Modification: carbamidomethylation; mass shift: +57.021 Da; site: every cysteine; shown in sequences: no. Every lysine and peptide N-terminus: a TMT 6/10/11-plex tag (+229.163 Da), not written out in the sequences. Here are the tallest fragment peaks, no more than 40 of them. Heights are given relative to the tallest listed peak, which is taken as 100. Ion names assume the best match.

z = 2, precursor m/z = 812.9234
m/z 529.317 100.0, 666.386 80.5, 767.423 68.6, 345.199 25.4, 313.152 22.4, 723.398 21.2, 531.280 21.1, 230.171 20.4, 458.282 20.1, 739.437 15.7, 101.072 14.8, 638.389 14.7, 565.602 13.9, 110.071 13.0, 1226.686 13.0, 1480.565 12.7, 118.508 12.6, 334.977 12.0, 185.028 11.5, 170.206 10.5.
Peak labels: 345.199 is b1 +D | 458.282 is b2 +L | 529.317 is b3 +A | 666.386 is b4 +H | 767.423 is b5 +T | 531.280 is b8-H2O 2+ | 313.152 is internal PSQ | 101.072 is imm. Q | 110.071 is imm. H | 230.171 is cleaved tag
Plausible peptides:
  DLAHTPSQLEGLD: medium, 75%
  another sequence or form: very low, 25%
Neutral mass: 1623.832 Da

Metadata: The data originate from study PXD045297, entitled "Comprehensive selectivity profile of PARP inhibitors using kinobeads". Source organism: Homo sapiens. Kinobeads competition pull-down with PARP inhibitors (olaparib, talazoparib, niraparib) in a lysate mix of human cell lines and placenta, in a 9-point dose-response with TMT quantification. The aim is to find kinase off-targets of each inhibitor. Experimental condition: material: lysate mix of HEK293, K-562, HepG2 cells and placenta; method: kinobeads pull-down, TMT labelled. The protease used was trypsin.